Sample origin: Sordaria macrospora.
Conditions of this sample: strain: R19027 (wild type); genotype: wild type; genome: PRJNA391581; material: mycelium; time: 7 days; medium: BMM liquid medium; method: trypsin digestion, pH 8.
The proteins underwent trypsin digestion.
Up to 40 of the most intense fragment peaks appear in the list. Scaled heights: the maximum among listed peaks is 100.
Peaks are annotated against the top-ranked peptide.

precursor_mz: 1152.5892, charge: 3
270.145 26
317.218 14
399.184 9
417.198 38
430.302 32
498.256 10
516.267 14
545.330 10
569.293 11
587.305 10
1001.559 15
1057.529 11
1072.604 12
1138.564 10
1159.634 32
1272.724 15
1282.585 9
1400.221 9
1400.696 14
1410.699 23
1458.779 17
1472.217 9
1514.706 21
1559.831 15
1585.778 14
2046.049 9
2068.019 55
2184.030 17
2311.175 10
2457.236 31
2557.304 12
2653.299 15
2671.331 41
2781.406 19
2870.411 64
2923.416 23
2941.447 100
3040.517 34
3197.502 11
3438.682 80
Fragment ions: no ion series assigned
Top hit: no confident match
Measured neutral mass: 3454.746 Da